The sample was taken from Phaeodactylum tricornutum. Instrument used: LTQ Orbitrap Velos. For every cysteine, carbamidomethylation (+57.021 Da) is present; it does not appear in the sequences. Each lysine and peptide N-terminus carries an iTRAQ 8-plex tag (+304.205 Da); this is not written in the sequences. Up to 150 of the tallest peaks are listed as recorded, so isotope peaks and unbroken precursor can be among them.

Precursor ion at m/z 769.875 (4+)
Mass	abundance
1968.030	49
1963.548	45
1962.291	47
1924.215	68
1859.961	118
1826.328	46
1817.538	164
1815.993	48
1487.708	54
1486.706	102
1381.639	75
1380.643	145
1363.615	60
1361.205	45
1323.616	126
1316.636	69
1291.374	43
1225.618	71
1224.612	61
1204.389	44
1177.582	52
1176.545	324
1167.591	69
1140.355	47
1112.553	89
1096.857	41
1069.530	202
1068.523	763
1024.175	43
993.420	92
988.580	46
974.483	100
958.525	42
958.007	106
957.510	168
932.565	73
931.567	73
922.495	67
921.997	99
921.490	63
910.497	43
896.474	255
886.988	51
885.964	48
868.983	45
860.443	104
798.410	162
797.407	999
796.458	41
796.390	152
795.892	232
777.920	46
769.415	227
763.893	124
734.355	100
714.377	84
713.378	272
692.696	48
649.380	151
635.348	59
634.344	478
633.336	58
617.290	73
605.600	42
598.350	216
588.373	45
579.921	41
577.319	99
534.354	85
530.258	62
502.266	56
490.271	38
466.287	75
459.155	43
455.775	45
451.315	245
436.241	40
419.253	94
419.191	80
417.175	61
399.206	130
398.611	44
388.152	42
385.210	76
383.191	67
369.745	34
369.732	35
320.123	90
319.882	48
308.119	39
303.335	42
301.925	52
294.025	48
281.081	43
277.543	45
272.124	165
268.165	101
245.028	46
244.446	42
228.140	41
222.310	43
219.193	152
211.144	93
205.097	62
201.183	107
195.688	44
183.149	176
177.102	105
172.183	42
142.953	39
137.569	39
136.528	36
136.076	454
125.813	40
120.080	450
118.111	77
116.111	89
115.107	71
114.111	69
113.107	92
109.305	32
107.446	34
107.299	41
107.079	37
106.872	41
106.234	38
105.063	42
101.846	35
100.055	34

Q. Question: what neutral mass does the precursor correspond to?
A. 3075.471 Da, calculated as (m/z − 1.00728) × 4.

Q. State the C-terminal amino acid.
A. Lysine (K)

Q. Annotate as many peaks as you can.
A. y1 451.315 | y2 598.350 | y3 713.378 | y4 860.443 | y5 974.483 | y7 1176.545 | y8 1323.616 | y9 1380.643 | y11^2 795.892 | b1 419.253 | b3 577.319 | b4 634.344 | b5 797.407 | b6 896.474 | b8 1068.523 | b9 1167.591 | b10 1224.612 | b12 1486.706 | y2-CH4SO 534.354 | y3-CH4SO 649.380 | y4-CH4SO 796.458 | y5-CH4SO 910.497 | y7-CH4SO 1112.553 | y9-CH4SO 1316.636 | y9-NH3 1363.615 | y11-CH4SO^2 763.893 | a5 769.415 | internal-GF-CO 177.102 | internal-PL-CO 183.149 | internal-GF 205.097 | internal-PL 211.144 | internal-PLG 268.165 | internal-VGD 272.124 | internal-GFD 320.123 | internal-DPLG 383.191 | internal-GFDP 417.175 | internal-DVGF 419.191 | internal-PLGFS 502.266 | internal-PLGFSD 617.290 | imm. Y 136.076 | tag reporter 113.107 | tag reporter 114.111 | tag reporter 115.107 | tag reporter 116.111 | tag reporter 118.111 | b4 M+1 635.348 | y3 M+1 714.377 | y11^2 M+1 796.390 | b5 M+1 798.410 | b8 M+1 1069.530 | b10 M+1 1225.618 | y9 M+1 1381.639 | b12 M+1 1487.708

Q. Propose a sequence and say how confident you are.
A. NTGGYVGDVGFDPLGFSDNFDM(ox)K 99%

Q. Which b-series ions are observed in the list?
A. b1, b3, b4, b5, b6, b8, b9, b10 and b12.